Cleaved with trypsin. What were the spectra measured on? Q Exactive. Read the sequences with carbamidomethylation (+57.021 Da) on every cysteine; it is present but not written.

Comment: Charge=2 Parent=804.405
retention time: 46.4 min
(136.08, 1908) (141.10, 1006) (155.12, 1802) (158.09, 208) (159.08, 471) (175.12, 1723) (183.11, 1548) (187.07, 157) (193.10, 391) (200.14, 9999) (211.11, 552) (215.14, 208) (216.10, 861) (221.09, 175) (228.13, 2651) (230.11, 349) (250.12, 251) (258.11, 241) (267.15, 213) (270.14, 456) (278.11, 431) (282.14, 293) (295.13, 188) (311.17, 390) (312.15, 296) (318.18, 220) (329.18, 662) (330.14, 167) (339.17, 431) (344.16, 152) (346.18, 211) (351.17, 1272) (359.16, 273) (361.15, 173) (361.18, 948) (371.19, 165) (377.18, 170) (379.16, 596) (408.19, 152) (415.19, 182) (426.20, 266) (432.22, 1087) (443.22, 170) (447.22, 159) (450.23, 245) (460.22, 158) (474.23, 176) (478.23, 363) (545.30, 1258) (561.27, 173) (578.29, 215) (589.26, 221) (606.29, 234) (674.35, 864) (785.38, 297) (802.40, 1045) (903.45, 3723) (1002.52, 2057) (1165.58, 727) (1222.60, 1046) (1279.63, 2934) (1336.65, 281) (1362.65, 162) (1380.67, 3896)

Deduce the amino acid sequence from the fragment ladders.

Precursor m/z 804.405, charge 2+, neutral mass 1606.795 Da.

y ions read from the C-terminal end; the starting point is water plus a proton (19.018):
y1 175.12: +156.10 = R
y(n) 361.18: +186.06 = maybe W, or A + D, or E + G; order not shown
y(n) 432.22: +71.04 = A
y(n) 545.30: +113.08 = L/I
y(n) 674.35: +129.05 = E
y(n) 802.40: +128.05 = Q
y(n) 903.45: +101.05 = T
y(n) 1002.52: +99.07 = V
y(n) 1165.58: +163.06 = Y
y(n) 1222.60: +57.02 = G
y(n) 1279.63: +57.03 = G
y(n) 1380.67: +101.04 = T
Step from the last y ion to MH+: 227.13 = maybe A + R, or L/I + N, or Q + V; order not shown

The b ions, taken from the N-terminus, build up from a proton (1.007):
b2 228.13: +227.12 = maybe A + R, or L/I + N, or Q + V; order not shown
b3 329.18: +101.05 = T
b(n) 443.22: +114.04 = a mass that would fit N, or G + G
b(n) 606.29: +163.07 = Y

These steps get as far as (227.12 Da)TGGYVTQELA(186.06 Da)R, leaving the gaps open. L = Leu or Ile.

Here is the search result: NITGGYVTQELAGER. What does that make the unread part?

NI accounts for the 227.12 gap (calc. 227.127).
GE accounts for the 186.06 gap (calc. 186.064).
Peptide mass: 1606.795 Da (calculated).

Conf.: 0.99
Peak identities: a2 at 200.14, y13 at 1380.67, y8 at 903.45, y12 at 1279.63, b2 at 228.13, y9 at 1002.52, Imm-Y at 136.08, y1 at 175.12, y5 at 545.30, y4 at 432.22, y11 at 1222.60, y7 at 802.40, y3 at 361.18, y6 at 674.35, internal TGG at 216.10, y10 at 1165.58, b3 at 329.18, internal TGGY at 379.16, b2-NH3 at 211.11, internal TG at 159.08, internal GGY at 278.11, internal GY-CO at 193.10, b3-H2O at 311.17, internal TQ at 230.11, y7-NH3 at 785.38, b3-NH3 at 312.15, internal TQE at 359.16, b5-NH3 at 426.20, internal QE at 258.11, b6 at 606.29, b6-NH3 at 589.26, a6 at 578.29, y1-NH3 at 158.09, internal IT at 215.14, y4-NH3 at 415.19, internal GY at 221.09, internal GGYV at 377.18, b5 at 443.22, internal QEL at 371.19, y13-H2O at 1362.65, internal GE at 187.07, y3-NH3 at 344.16